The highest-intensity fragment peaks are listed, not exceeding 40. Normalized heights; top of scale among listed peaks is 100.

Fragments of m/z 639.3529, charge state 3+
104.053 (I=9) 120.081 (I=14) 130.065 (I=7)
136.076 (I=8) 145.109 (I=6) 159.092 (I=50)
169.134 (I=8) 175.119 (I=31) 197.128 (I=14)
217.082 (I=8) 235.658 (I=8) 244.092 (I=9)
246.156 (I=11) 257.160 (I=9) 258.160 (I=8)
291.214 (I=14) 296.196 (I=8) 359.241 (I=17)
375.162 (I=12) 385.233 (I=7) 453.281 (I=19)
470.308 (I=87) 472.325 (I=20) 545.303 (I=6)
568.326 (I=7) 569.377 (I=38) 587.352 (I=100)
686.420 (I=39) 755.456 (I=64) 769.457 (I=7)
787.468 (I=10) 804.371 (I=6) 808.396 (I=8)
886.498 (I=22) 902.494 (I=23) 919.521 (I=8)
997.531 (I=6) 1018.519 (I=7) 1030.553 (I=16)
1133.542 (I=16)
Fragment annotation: 175.119 = y1 +R, 470.308 = y4 +PVV, 235.658 = y4++, 569.377 = y5 +V, 755.456 = y6 +W, 886.498 = y7 +M, 246.156 = b1 +[+144.1021]-T, 359.241 = b2 +I, 472.325 = b3 +L, 587.352 = b4 +D, 686.420 = b5 +V, 787.468 = b6 +T, 902.494 = b7 +D, 1030.553 = b8 +Q, 257.160 = y2-NH3, 453.281 = y4-NH3, 997.531 = y8-NH3, 769.457 = b6-H2O, 169.134 = int(VP-CO), 197.128 = int(VP), 217.082 = int(TD), 244.092 = int(DQ), 296.196 = int(VPV), 104.053 = M immonium, 159.092 = W immonium, 145.109 = cleaved tag
Leading candidate: [+144.1021]-TILDVTDQMWVPVVR
Conf.: 99%
Mods: an iTRAQ 4-plex tag on the N-terminus
Elemental formula: C84[13C]3H142N21[15N]O24S
Calculated mass: 1915.0359 Da
Precursor mass error: +0.5 ppm
Explained intensity: 83%
Bond coverage: 12 of 14
Source protein: Phosphoglycerate mutase 2 (Pgam2, O70250)
Residues: 69-83
Taxon: Mus musculus
Precursor neutral mass: 1915.037 Da
Peptide ends: one end was not made by the enzyme
Residues whose order the peaks leave open: P12-V14

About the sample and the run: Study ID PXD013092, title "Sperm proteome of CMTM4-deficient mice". Sample from Mus musculus. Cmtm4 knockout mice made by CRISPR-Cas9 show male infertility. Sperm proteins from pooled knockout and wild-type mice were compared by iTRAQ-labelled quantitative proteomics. Recorded for this sample: material: sperm; itraq mix: Cmtm4 knockout and wild type. Peptides were generated by digestion with trypsin. The mass spectrometer used for acquisition was Q Exactive.